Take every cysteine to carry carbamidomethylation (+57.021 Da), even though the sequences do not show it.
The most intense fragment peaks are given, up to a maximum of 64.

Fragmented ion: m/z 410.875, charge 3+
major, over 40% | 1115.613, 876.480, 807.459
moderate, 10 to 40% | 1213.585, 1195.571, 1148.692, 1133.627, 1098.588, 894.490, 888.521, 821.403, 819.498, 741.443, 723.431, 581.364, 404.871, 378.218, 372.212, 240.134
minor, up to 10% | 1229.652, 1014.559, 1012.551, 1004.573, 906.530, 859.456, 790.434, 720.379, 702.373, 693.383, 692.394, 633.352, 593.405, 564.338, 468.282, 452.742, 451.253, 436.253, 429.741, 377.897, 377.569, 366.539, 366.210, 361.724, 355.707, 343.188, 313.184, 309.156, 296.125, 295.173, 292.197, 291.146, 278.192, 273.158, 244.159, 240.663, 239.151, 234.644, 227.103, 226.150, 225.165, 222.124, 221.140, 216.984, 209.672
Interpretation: QKS(+79.97)PEIHRR - 99%
Calculated mass: 1229.6030 Da | Explained intensity: 38% | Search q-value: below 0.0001 | Source protein: Bcl-2-associated transcription factor 1 (BCLAF1, Q9NYF8) | Precursor neutral mass: 1229.603 Da | Order not fixed by the main ion series: Q1-S3, H7-R9
Identified fragments: y7-H3PO4 876.480, y6 807.459, y4 581.364, b2-NH3 240.134, p-H2O^3 404.871, p-H3PO4^3 378.218, b2-H2O 239.151, y4-NH3 564.338, y6-NH3 790.434, y3-NH3 451.253, y5-H2O 692.394, y5^2 355.707, y8-H3PO4 1004.573, y3^2 234.644, y3 468.282, int PEIHR 633.352, y5-NH3 693.383

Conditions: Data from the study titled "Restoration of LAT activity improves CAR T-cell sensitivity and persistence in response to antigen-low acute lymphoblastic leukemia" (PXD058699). Derived from Homo sapiens. Proteins were proteolysed with trypsin. Acquisition was done on Q Exactive HF-X. Fragments with a clear isotope pattern were recalculated as singly charged ions.